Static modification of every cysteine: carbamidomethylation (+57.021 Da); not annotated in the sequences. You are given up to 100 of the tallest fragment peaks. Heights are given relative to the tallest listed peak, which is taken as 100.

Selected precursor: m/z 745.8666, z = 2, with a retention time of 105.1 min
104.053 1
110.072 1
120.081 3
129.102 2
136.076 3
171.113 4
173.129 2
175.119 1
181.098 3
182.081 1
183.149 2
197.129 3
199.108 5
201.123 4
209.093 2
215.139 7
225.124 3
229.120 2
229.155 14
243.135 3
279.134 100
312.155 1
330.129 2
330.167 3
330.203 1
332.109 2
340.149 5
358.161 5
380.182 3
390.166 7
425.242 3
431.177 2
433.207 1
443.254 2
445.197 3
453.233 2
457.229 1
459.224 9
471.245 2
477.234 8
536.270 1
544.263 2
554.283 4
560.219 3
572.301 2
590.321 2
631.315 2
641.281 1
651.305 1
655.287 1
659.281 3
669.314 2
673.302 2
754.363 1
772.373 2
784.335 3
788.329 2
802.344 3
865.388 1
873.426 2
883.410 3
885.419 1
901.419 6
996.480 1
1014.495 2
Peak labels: 136.076 (Y immonium) | 171.113 (internal PT-CO) | 181.098 (internal PT-H2O) | 182.081 (y1) | 199.108 (internal PT) | 201.123 (internal LD-CO) | 215.139 (a2) | 225.124 (b2-H2O) | 229.120 (internal LD) | 243.135 (b2) | 279.134 (y2) | 330.129 (internal DDV) | 330.167 (a3) | 332.109 (internal TDD) | 340.149 (b3-H2O) | 358.161 (b3) | 380.182 (y3) | 425.242 (internal DVLP) | 431.177 (internal TDDV) | 445.197 (internal DLTD) | 453.233 (b4-H2O) | 459.224 (y4-H2O) | 471.245 (b4) | 477.234 (y4) | 554.283 (b5-H2O) | 572.301 (b5) | 590.321 (y5) | 669.314 (b6-H2O) | 784.335 (b7-H2O) | 802.344 (b7) | 873.426 (a8) | 883.410 (b8-H2O) | 901.419 (b8) | 996.480 (b9-H2O) | 1014.495 (b9)
Peptide: ELDLTDDVLPTPY
Certainty: 99%
Modified residues: none
Elemental formula: C67H103N13O25
Calculated mass: 1489.7188 Da
Precursor error: -0.1 ppm
Share of listed intensity explained: 75%
Backbone bonds with an ion: 10 of 12
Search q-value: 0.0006

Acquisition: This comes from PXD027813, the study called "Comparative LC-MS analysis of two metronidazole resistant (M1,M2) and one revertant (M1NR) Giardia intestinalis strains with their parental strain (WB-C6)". Sample: Giardia lamblia ATCC 50803. Enzyme used for proteolysis: trypsin. Instrument: Q Exactive Plus (fragmentation by HCD).